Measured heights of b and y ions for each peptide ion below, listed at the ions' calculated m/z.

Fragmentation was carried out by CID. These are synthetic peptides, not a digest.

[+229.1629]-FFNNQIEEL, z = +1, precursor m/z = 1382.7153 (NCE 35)
524.307 = 7 b2
638.350 = 11 b3
752.393 = 18 b4
880.451 = 65 b5
993.536 = 59 b6
1006.484 = 2 y8
1122.578 = 70 b7
1251.621 = 100 b8

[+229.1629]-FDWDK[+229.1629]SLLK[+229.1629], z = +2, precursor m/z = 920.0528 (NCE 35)
376.276 = 22 y1
377.239 = 8 b1
489.360 = 11 y2
492.266 = 37 b2
523.871 = 71 y5++
575.818 = 5 b5++
581.384 = 3 y6++
602.444 = 8 y3
619.335 = 2 b6++
674.424 = 100 y7++
675.877 = 11 b7++
678.345 = 5 b3
689.476 = 14 y4
732.419 = 31 b8++
793.372 = 73 b4
1046.734 = 75 y5
1150.630 = 10 b5
1161.761 = 10 y6
1237.662 = 5 b6
1347.840 = 45 y7
1350.746 = 15 b7
1462.867 = 12 y8
1463.830 = 33 b8

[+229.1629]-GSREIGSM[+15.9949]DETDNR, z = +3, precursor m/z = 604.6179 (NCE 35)
289.162 = 52 y2
330.187 = 2 b4++
505.237 = 3 y4
532.274 = 1 b8++
577.243 = 11 y10++
589.787 = 13 b9++
634.279 = 8 y5
654.309 = 6 b10++
704.832 = 2 b11++
749.306 = 1 y6
762.346 = 100 b12++
763.331 = 94 y13++
819.367 = 4 b13++
829.473 = 1 b6

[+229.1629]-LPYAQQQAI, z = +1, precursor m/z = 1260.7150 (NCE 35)
440.307 = 2 b2
459.256 = 1 y4
587.315 = 2 y5
603.370 = 17 b3
658.352 = 2 y6
674.407 = 26 b4
802.466 = 41 b5
918.468 = 94 y8
930.525 = 50 b6
1058.583 = 85 b7
1129.620 = 100 b8

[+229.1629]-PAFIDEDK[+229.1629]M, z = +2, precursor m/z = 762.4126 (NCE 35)
327.223 = 1 b1
376.197 = 3 y4++
398.260 = 18 b2
507.316 = 100 y2
545.328 = 33 b3
563.786 = 2 y7++
599.305 = 4 y8++
622.343 = 22 y3
658.413 = 26 b4
687.887 = 56 b8++
751.386 = 34 y4
773.440 = 53 b5
866.413 = 30 y5
902.482 = 12 b6
979.497 = 21 y6
1017.509 = 89 b7
1126.565 = 19 y7
1197.602 = 10 y8

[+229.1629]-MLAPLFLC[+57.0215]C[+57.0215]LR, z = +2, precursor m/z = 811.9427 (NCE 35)
361.211 = 33 b1
434.712 = 1 y6++
448.234 = 1 y3
474.295 = 43 b2
545.332 = 48 b3
608.264 = 4 y4
642.385 = 2 b4
721.348 = 6 y5
755.469 = 13 b5
868.417 = 6 y6
902.537 = 14 b6
981.501 = 3 y7
1015.621 = 10 b7
1078.554 = 100 y8
1149.591 = 40 y9
1175.652 = 4 b8
1262.675 = 32 y10
1335.682 = 2 b9
1448.766 = 3 b10

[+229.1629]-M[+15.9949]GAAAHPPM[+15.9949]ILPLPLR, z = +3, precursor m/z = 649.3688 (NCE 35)
392.702 = 6 b6++
441.229 = 2 b7++
533.328 = 4 y9++
563.273 = 2 b9++
576.301 = 10 b4
581.854 = 100 y10++
595.393 = 12 y5
619.815 = 4 b10++
676.357 = 4 b11++
708.477 = 4 y6
721.421 = 8 y13++
756.940 = 4 y14++
781.425 = 4 b13++
784.397 = 31 b6
785.450 = 14 y15++
821.561 = 2 y7
886.494 = 4 b15++
1065.649 = 4 y9

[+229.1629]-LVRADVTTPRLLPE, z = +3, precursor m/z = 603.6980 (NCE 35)
245.113 = 13 y2
299.716 = 12 b3++
335.234 = 1 b4++
343.254 = 7 b1
362.721 = 1 y6++
392.748 = 100 b5++
442.323 = 11 b2
471.281 = 3 y4
492.806 = 3 b7++
513.303 = 19 y9++
543.329 = 8 b8++
570.817 = 1 y10++
591.856 = 2 b9++
627.382 = 3 y5
669.461 = 3 b4
684.386 = 1 y12++
724.435 = 11 y6
726.448 = 3 b11++
733.920 = 4 y13++
782.990 = 6 b12++
784.488 = 1 b5
825.483 = 10 y7
926.531 = 12 y8
1025.599 = 40 y9
1085.652 = 1 b8
1140.626 = 1 y10
1211.663 = 2 y11

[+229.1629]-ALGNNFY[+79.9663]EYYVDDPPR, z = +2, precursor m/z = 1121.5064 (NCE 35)
369.224 = 61 y3
414.291 = 3 b2
471.313 = 2 b3
484.251 = 6 y4
585.356 = 4 b4
599.278 = 1 y5
698.347 = 4 y6
699.399 = 5 b5
846.467 = 4 b6
861.410 = 5 y7
886.354 = 2 y13++
971.406 = 1 y15++
1024.473 = 7 y8
1089.497 = 62 b7
1153.516 = 2 y9
1218.539 = 7 b8
1381.603 = 7 b9
1396.546 = 2 y10
1543.614 = 3 y11
1544.666 = 7 b10
1643.734 = 7 b11
1657.657 = 3 y12
1758.761 = 23 b12
1771.700 = 1 y13
1828.721 = 4 y14
1873.788 = 100 b13
1941.806 = 3 y15

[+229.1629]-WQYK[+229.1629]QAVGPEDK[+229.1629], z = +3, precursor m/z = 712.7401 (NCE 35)
359.203 = 2 y4++
376.276 = 37 y1
416.250 = 7 b1
491.303 = 9 y2
532.818 = 14 b4++
544.308 = 7 b2
596.848 = 45 b5++
620.345 = 4 y3
632.366 = 89 b6++
681.900 = 100 b7++
717.398 = 9 y4
774.419 = 57 y5
796.956 = 11 y10++
823.459 = 9 b10++
860.985 = 11 y11++
873.488 = 18 y6
880.972 = 45 b11++
944.525 = 9 y7
1064.629 = 1 b4
1072.584 = 2 y8
1192.688 = 1 b5
1263.725 = 3 b6
1362.793 = 2 b7

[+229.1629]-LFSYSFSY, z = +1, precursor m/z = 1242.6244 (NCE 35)
416.182 = 2 y3
490.323 = 57 b2
503.214 = 1 y4
577.355 = 66 b3
666.277 = 1 y5
740.418 = 72 b4
827.450 = 100 b5
900.377 = 2 y7
974.518 = 56 b6
1061.551 = 51 b7

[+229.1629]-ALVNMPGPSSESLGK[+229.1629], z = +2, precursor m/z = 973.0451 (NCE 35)
301.207 = 6 b1
513.360 = 1 b3
627.403 = 50 b4
633.413 = 11 y4
659.847 = 1 y11++
758.443 = 58 b5
762.456 = 3 y5
849.488 = 4 y6
855.496 = 2 b6
912.517 = 5 b7
936.520 = 1 y7
1033.573 = 10 y8
1090.594 = 8 y9
1096.602 = 2 b9
1183.634 = 1 b10
1187.647 = 100 y10
1312.677 = 5 b11
1318.687 = 12 y11
1399.709 = 2 b12
1432.730 = 20 y12
1512.793 = 3 b13
1531.799 = 8 y13
1569.814 = 2 b14
1644.883 = 4 y14

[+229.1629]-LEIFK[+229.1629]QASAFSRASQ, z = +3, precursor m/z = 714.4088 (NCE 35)
234.108 = 3 y2
343.254 = 18 b1
427.212 = 3 y8++
472.297 = 53 b2
545.357 = 66 b5++
548.279 = 11 y5
585.381 = 45 b3
609.387 = 92 b6++
644.905 = 92 b7++
688.421 = 39 b8++
695.347 = 100 y6
705.389 = 32 y11++
723.940 = 34 b9++
732.449 = 13 b4
766.384 = 18 y7
778.923 = 61 y12++
797.474 = 45 b10++
835.465 = 82 y13++
840.990 = 21 b11++
853.416 = 55 y8
899.986 = 97 y14++
919.040 = 13 b12++
924.453 = 37 y9
954.559 = 5 b13++
998.075 = 18 b14++
1052.512 = 24 y10